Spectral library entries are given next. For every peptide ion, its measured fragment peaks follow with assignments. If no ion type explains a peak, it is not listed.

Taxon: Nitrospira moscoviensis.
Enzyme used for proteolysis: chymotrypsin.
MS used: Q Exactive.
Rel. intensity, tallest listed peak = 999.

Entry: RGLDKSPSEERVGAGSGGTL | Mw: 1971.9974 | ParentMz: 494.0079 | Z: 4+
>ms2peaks
141.07 98 "int. GT-H2O"
145.06 79 "int. GS"
157.10 154 "int. VG"
159.08 136 "int. GT"
167.08 80 "int. SP-H2O"
171.11 115 "int. GL"
185.09 179 "int. SP"
215.14 129 "y2-H2O"
233.15 133 "y2"
272.16 216 "y3-H2O"
320.18 392 "b6-H2O++"
327.21 147 "b3"
329.19 302 "b6++"
425.22 171 "b4-NH3"
442.24 999 "b4"
542.94 81 "b16+++"
561.95 130 "b17+++"
570.34 403 "b5"
639.36 166 "b6-H2O"
650.32 89 "y14-NH3++"
657.37 240 "b6"
770.40 182 "b15++"
805.41 85 "b16-NH3++"
842.43 128 "b17++"
862.43 81 "b18-NH3++"
870.94 448 "b18++"
Conf.: high

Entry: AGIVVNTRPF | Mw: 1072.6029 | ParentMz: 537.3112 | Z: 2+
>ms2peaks
86.10 999 "L/I immonium"
87.06 18 "N immonium"
101.07 42 "a2"
112.09 23 "R-NH3 immonium"
120.08 56 "F immonium"
129.07 23 "b2"
143.12 40 "int. GI-CO"
166.09 22 "y1"
171.11 24 "int. GI"
171.15 58 "int. VV-CO"
185.17 48 "int. IV-CO"
199.14 23 "int. VV"
213.16 26 "int. IV"
214.12 16 "int. VN"
214.16 33 "a3"
242.15 226 "b3"
263.14 65 "y2"
270.18 20 "int. GIV"
313.22 55 "a4"
341.22 47 "b4"
372.20 19 "int. NTR"
471.27 27 "int. VNTR"
520.29 37 "y4"
617.31 19 "y5-NH3"
634.33 170 "y5"
733.40 221 "y6"
832.47 113 "y7"
Conf.: high

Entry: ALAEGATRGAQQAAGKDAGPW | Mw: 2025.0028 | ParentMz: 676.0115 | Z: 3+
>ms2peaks
155.08 191 "int. GP"
157.13 999 "a2"
159.09 175 "W immonium"
173.09 184 "int. AT"
185.13 979 "b2"
186.12 109 "int. GK"
200.10 66 "int. AQ"
201.09 227 "int. AE"
205.10 60 "y1"
226.12 90 "int. AGP"
256.17 186 "b3"
302.15 661 "y2"
359.17 185 "y3"
372.19 129 "int. AGKD"
706.85 59 "y14++"
730.35 213 "y7"
801.39 145 "y8"
821.41 108 "y17++"
872.44 110 "y9"
885.94 99 "y18++"
921.45 165 "y19++"
1026.54 111 "b11"
Conf.: high